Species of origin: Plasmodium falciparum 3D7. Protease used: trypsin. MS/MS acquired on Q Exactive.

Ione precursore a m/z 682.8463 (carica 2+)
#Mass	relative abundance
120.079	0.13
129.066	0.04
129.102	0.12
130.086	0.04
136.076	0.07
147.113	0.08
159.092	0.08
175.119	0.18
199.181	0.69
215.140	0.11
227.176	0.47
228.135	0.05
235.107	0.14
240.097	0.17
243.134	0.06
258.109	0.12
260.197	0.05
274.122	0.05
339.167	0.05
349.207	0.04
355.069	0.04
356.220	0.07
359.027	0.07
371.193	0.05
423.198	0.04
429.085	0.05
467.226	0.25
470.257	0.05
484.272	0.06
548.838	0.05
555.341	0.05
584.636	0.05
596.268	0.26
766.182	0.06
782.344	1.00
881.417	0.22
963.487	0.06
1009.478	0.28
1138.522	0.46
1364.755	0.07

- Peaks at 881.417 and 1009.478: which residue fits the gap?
  A gap of 128.061 fits glutamine (Q), residue mass 128.059.

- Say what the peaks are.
  175.119 y1 +R
467.226 y3 +YE
596.268 y4 +E
782.344 y5 +W
881.417 y6 +V
1009.478 y7 +Q
1138.522 y8 +E
227.176 b2 +LL
356.220 b3 +E
484.272 b4 +Q
199.181 a2
215.140 int(LE-CO)
228.135 int(QV)
240.097 int(EQ-H2O)
243.134 int(LE)
258.109 int(EQ)
371.193 int(LEQ)
136.076 immonium Y
159.092 immonium W

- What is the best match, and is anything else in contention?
  LLEQVWEYER
Posterior probability: 99%

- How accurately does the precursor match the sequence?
  Against the calculated m/z of 682.8459, the error is +0.6 ppm.

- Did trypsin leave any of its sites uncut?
  None were missed.

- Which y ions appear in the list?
  y1, y3, y4, y5, y6, y7 and y8.

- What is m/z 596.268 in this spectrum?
  m/z 596.268 is identified as y4, representing the last 4 residues (EYER), charge 1+.